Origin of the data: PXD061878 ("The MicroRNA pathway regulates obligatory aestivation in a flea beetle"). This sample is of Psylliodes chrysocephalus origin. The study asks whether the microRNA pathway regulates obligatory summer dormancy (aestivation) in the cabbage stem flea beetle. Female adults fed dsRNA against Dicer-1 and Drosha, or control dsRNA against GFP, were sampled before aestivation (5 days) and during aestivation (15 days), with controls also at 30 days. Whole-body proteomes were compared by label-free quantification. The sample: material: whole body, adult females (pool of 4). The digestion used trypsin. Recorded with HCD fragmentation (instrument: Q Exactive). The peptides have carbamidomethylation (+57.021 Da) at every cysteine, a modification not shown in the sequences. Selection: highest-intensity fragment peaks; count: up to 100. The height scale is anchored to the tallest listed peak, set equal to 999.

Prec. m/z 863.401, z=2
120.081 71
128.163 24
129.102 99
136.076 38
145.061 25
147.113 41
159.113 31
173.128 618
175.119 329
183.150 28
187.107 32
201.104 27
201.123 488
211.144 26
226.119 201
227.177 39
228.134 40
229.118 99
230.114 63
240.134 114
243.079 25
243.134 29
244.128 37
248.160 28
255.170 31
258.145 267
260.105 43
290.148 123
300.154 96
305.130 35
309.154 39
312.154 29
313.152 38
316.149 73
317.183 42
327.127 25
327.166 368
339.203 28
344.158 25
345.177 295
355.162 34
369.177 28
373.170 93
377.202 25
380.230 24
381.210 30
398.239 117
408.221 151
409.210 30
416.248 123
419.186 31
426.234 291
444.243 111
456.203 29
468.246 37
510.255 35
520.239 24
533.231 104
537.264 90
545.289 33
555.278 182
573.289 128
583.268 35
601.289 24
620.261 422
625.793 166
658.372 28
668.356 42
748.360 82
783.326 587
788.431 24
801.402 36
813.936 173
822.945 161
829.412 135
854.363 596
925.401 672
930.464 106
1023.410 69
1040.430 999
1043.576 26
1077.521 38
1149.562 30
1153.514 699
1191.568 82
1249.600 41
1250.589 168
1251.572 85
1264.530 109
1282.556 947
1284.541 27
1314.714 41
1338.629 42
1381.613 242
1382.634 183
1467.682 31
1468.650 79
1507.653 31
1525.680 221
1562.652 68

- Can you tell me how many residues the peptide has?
  Residue count: 16.

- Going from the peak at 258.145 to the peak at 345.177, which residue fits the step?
  The gap equals 87.032 and corresponds to serine (S), which has a residue mass of 87.032.

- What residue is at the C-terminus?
  That is arginine (R).

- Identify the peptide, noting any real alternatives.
  #1 SLGSVELDAAYSNEDR (confidence 0.99)

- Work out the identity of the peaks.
  Imm-Y 136.076
int(GS) 145.061
int(SV-CO) 159.113
a2 173.128
y1 175.119
int(SV) 187.107
b2 201.123
int(GSV-H2O) 226.119
int(VE) 229.118
b3-H2O 240.134
int(EL) 243.134
int(GSV) 244.128
b3 258.145
y2 290.148
int(LDA) 300.154
int(SVE) 316.149
a4 317.183
b4-H2O 327.166
b4 345.177
int(GSVE) 373.170
a5 416.248
y3 419.186
b5-H2O 426.234
b5 444.243
y4 533.231
a6 545.289
b6-H2O 555.278
b6 573.289
y5 620.261
b7-H2O 668.356
y6 783.326
b8 801.402
y7 854.363
y8 925.401
y9-NH3 1023.410
y9 1040.430
y10 1153.514
y11-H2O 1264.530
y11 1282.556
y12 1381.613
y13 1468.650
y14-H2O 1507.653
y14 1525.680

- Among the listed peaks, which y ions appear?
  y1, y2, y3, y4, y5, y6, y7, y8, y9, y10, y11, y12, y13 and y14.